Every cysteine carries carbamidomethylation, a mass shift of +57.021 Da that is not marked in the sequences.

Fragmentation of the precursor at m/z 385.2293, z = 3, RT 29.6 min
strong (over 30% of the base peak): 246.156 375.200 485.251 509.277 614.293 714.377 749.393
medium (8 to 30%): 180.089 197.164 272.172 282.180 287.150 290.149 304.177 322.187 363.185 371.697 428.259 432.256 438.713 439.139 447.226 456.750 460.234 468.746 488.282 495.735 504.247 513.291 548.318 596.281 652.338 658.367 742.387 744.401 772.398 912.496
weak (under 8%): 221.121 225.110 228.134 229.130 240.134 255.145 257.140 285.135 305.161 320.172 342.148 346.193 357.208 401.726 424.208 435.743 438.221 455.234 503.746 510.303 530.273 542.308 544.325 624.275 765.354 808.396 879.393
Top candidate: KIGLKEYFR (99%)
Modified residues: none; Theoretical neutral mass: 1152.6655 Da; Intensity explained: 26%; Bond coverage: 6 of 8; Source protein: NADH dehydrogenase [ubiquinone] 1 alpha subcomplex subunit (CTHT_0027690, G0S775); Protein's organism: Chaetomium thermophilum; Measured neutral mass: 1152.666 Da; Stretches of unproven order: G3-L4, F8-R9
Peak identities: 282.180 b3-NH3, 304.177 y2-H2O, 305.161 y2-NH3, 322.187 y2, 363.185 y5-NH3(2+), 371.697 y5(2+), 456.750 y7(2+), 485.251 y3, 513.291 y8(2+), 596.281 y4-H2O, 614.293 y4, 742.387 y5, 912.496 y7

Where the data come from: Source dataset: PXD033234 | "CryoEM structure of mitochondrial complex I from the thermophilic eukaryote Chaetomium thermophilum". Sample origin: Thermochaetoides thermophila. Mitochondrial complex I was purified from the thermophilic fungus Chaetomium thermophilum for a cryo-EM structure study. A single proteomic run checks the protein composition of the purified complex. Sample conditions: material: purified mitochondrial complex I. Proteolytic enzyme: trypsin. These are HCD spectra acquired on Orbitrap Fusion Lumos.